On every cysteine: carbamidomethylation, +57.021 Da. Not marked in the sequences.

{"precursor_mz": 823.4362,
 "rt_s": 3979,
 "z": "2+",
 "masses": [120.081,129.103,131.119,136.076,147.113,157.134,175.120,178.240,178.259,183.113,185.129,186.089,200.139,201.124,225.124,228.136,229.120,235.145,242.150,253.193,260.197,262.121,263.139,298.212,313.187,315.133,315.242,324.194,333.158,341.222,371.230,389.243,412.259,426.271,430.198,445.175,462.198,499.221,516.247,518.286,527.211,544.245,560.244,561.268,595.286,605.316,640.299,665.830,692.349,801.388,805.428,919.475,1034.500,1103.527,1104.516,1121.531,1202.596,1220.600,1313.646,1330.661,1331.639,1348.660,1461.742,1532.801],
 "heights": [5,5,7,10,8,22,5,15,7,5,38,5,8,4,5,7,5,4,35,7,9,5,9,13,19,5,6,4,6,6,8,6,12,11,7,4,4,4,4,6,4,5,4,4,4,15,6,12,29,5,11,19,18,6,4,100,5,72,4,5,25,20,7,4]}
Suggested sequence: IAIQVSDNLSSEELK - 0.99
PTMs: none; Elemental formula: C70H120N18O27; Mass error: +0.5 ppm; Matched intensity: 77%; Bonds covered: 13 of 14; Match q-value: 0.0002; Neutral mass: 1644.858 Da; Cleavage: one end was not made by the enzyme; Order taken from the database: I1-A2
Ions assigned:
147.113: y1+
260.197: y2+
389.243: y3+
518.286: y4+
605.316: y5+
692.349: y6+
805.428: y7+
919.475: y8+
1034.500: y9+
1121.531: y10+
561.268: y10++
1220.600: y11+
1348.660: y12+
1461.742: y13+
185.129: b2+
298.212: b3+
426.271: b4+
129.103: y1-H2O+
371.230: y3-H2O+
1103.527: y10-H2O+
1104.516: y10-NH3+
1202.596: y11-H2O+
1330.661: y12-H2O+
1331.639: y12-NH3+
665.830: y12-H2O++
157.134: a2+
183.113: int(LS-H2O)
200.139: int(QV-CO)
201.124: int(LS)
228.136: int(QV)
242.150: int(IQ)
313.187: int(AIQ)
412.259: int(AIQV)

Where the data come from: The sample derives from Moorella thermoacetica ATCC 39073. Sample conditions: strain: ATCC 39073. Protease: trypsin. Acquisition: HCD on Orbitrap Fusion Lumos.